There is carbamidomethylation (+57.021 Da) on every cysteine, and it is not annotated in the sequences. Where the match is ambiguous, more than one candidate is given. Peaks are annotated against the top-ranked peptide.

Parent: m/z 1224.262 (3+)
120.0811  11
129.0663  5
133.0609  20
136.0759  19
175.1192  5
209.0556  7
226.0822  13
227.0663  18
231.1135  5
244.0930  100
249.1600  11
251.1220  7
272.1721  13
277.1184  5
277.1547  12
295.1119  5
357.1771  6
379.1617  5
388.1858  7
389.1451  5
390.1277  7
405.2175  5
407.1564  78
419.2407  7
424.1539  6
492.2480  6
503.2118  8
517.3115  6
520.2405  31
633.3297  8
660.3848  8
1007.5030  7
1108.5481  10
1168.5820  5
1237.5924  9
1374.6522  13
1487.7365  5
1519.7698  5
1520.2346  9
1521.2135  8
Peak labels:
- imm(F), 120.0811
- int. GA, 129.0663
- imm(Y), 136.0759
- y1, 175.1192
- b2-H2O, 226.0822
- b2-NH3, 227.0663
- b2, 244.0930
- int. YL-CO, 249.1600
- y2, 272.1721
- int. YL, 277.1547
- int. LNE, 357.1771
- a3, 379.1617
- b3-H2O, 389.1451
- b3-NH3, 390.1277
- int. QYL, 405.2175
- b3, 407.1564
- y3, 419.2407
- a4, 492.2480
- b4-NH3, 503.2118
- b4, 520.2405
- b5, 633.3297
- y5, 660.3848
- y8, 1007.5030
- y9, 1108.5481
- y10, 1237.5924
- y11, 1374.6522
- y12, 1487.7365
Best hit: DQYLIFGAEEGIYTLNLNELHETSMEQLFPR
Certainty: probable, 90%
Formula: C165H248N40O53S
Explained intensity: 82%
Bonds covered: 13 of 30
Source protein: Mitogen-activated protein kinase kinase kinase kinase 3 (MAP4K3, Q8IVH8)

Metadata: The sample originates from Homo sapiens. Cleavage enzyme: trypsin. Fragmentation technique: HCD.